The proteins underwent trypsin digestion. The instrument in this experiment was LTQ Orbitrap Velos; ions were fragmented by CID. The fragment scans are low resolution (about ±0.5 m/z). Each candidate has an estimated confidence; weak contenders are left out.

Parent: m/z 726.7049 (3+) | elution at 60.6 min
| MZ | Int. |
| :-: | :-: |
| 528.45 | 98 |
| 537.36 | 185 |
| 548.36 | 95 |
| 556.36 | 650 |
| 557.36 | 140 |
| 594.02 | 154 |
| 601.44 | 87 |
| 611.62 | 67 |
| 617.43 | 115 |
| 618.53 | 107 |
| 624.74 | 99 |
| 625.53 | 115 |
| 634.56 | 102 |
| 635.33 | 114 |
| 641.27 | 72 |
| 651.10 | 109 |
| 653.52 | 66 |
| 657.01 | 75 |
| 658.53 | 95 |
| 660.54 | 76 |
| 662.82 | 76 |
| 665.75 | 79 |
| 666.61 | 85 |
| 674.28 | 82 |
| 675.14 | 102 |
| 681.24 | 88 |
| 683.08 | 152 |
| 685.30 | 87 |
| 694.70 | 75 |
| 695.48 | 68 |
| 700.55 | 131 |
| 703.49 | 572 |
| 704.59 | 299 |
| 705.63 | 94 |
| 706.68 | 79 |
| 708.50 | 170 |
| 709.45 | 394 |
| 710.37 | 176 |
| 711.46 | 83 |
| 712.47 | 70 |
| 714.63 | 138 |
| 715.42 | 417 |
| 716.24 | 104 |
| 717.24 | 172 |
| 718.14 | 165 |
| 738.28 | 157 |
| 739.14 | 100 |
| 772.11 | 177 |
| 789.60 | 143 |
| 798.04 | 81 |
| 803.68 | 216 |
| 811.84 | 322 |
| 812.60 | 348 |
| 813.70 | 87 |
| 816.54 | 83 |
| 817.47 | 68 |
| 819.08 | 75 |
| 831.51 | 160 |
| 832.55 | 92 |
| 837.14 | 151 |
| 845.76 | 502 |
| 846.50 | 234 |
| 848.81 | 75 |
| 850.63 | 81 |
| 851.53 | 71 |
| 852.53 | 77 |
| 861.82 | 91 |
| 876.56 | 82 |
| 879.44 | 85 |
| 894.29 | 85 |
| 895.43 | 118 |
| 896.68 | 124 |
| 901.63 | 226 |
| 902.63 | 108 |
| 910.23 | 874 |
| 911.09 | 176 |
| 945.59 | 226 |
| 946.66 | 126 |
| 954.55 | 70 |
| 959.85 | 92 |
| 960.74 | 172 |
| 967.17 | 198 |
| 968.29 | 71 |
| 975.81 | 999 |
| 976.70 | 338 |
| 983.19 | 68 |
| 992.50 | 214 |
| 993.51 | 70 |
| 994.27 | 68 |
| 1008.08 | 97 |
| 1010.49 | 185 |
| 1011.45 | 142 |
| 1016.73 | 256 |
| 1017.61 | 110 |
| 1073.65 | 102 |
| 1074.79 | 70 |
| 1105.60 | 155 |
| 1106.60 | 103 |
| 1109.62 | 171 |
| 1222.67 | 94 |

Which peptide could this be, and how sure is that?
NNMEFDKIIQNQFPAQIK, 99%

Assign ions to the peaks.
556.36 y5 | 703.49 y6 | 831.51 y7 | 945.59 y8 | 1073.65 y9 | 537.36 y9 2+ | 594.02 y10 2+ | 714.63 y12 2+ | 772.11 y13 2+ | 845.76 y14 2+ | 910.23 y15 2+ | 975.81 y16 2+ | 879.44 b7 | 992.50 b8 | 1105.60 b9 | 617.43 b10 2+ | 811.84 b13 2+ | 1016.73 b17 2+ | 557.36 y5 iso1 | 704.59 y6 iso1 | 832.55 y7 iso1 | 946.66 y8 iso1 | 993.51 b8 iso1 | 1074.79 y9 iso1 | 1106.60 b9 iso1

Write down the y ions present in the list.
y5, y6, y7, y8, y9, y10, y12, y13, y14, y15 and y16.

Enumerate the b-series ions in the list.
b7, b8, b9, b10, b13 and b17.

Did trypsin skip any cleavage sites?
1, on the C-terminal side of K7.

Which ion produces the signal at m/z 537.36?
That's y9 2+ at m/z 537.36, in other words the last 9 residues (QNQFPAQIK), charge 2+.